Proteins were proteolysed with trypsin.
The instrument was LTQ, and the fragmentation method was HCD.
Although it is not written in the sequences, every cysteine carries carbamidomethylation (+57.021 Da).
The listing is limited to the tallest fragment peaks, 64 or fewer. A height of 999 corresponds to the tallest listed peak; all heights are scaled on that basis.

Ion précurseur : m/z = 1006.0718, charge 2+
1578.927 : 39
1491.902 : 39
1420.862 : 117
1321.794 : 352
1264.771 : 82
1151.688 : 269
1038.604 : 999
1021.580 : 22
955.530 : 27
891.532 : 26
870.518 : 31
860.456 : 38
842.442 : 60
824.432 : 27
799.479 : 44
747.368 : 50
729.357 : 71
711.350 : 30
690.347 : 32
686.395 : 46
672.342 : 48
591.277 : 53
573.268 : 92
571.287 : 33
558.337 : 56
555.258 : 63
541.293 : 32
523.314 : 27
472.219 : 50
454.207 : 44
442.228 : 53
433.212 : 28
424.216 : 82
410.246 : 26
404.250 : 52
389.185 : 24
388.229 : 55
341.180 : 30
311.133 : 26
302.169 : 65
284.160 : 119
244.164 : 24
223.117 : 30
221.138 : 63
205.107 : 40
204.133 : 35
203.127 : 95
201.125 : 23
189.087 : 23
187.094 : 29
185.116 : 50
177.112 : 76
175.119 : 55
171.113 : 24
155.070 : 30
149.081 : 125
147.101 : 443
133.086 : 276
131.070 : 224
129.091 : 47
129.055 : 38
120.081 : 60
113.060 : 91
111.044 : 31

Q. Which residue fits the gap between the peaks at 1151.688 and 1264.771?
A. The spacing of 113.083 matches leucine or isoleucine (L/I), whose residue mass is 113.084.

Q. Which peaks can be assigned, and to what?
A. {"171.11": "internal AV", "175.12": "y1", "189.09": "b2", "201.13": "internal SI", "284.16": "b3-H2O", "302.17": "b3", "388.23": "y3", "389.19": "internal MSAV", "433.21": "b4", "558.34": "y5", "573.27": "b6-H2O", "591.28": "b6", "672.34": "b7-H2O", "686.40": "y6", "690.35": "b7", "729.36": "b8-H2O", "747.37": "b8", "799.48": "y7", "842.44": "b9-H2O", "860.46": "b9", "870.52": "y8", "1021.58": "y10-NH3", "1038.60": "y10", "1151.69": "y11", "1264.77": "y12", "1321.79": "y13", "1420.86": "y14", "1491.90": "y15", "1578.93": "y16"}

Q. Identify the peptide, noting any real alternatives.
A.
1. TSIMSAVGLLPAALQGINVR, 0.99

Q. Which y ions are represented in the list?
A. y1, y3, y5, y6, y7, y8, y10, y11, y12, y13, y14, y15 and y16.

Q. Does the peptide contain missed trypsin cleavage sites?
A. Missed sites: 0.

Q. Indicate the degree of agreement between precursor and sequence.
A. Compared with the calculated m/z (1006.0721), the error amounts to -0.3 ppm.